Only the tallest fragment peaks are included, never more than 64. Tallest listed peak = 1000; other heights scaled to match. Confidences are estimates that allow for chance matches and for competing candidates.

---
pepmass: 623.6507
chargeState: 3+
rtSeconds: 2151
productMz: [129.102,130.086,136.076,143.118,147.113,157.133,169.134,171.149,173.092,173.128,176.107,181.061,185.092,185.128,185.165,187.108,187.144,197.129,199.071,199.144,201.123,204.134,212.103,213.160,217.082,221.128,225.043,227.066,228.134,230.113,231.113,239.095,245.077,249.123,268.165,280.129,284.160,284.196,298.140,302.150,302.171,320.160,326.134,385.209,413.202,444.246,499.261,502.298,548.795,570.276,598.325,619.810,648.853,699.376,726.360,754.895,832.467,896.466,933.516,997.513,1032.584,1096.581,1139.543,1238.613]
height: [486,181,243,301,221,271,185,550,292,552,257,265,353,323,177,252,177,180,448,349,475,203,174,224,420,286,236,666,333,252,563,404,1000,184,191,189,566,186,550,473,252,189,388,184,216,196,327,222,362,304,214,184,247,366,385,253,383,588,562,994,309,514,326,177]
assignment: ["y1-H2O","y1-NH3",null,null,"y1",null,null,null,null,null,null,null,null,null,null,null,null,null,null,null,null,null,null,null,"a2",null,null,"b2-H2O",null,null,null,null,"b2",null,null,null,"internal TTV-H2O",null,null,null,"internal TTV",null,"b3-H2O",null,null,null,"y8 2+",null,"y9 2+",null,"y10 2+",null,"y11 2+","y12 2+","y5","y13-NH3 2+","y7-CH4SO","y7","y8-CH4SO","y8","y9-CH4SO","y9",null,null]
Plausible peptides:
1. EDVQTTVVTGIEM(+15.99)FRK, probability 99%
Elemental formula: C80H133N21O28S
Theoretical neutral mass: 1867.9350 Da
Precursor error: -2.5 ppm
Bonds covered: 9 of 15
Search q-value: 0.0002
Source protein: Elongation factor Tu (tuf, C7GG86)
Position in protein: 250-265
Taxon: Roseburia intestinalis
Measured neutral mass: 1867.930 Da

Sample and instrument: The sample was prepared from Roseburia intestinalis L1-82. The sample: strain: L1-82; genome: PRJNA30005; medium: YCFA with 0.5% acetylated galactoglucomannan; time: mid-exponential phase. The protease here was trypsin. Peptides were fragmented with HCD and the spectra were recorded on Q Exactive.